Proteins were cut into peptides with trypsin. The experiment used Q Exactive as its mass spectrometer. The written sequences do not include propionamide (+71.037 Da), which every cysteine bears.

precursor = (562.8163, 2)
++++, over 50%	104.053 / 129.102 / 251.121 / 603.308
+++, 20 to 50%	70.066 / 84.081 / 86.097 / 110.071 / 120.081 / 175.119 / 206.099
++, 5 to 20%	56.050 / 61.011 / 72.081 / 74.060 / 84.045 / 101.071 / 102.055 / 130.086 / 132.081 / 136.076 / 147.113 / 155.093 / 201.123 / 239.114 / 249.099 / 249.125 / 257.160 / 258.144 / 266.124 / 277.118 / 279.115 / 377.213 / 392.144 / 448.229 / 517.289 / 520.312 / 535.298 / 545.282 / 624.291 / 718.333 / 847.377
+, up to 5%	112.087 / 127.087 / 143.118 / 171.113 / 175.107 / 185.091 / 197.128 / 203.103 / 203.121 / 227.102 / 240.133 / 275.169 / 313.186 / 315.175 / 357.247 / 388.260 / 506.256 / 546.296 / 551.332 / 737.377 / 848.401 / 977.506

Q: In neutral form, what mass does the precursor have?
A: 1123.618 Da, the result of (m/z minus 1.00728) times 2.

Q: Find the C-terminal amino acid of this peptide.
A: Lysine, i.e. K.

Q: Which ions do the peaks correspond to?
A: imm(Q-NH3) at 84.045, imm(K-NH3) at 84.081, imm(L/I) at 86.097, imm(Q) at 101.071, imm(H) at 110.071, y1-H2O at 129.102, y1-NH3 at 130.086, y1 at 147.113, b2-NH3 at 249.099, y2-H2O at 257.160, y2-NH3 at 258.144, b2 at 266.124, y2 at 275.169, y3 at 388.260, b5 at 624.291, b6 at 737.377

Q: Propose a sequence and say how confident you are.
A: HQACLLLQK [0.99]

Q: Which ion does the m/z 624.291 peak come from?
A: m/z 624.291 corresponds to b5, i.e. the first 5 residues (HQACL), charge 1+.

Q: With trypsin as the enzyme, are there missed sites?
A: Zero missed sites.

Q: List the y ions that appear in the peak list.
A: y1, y2 and y3.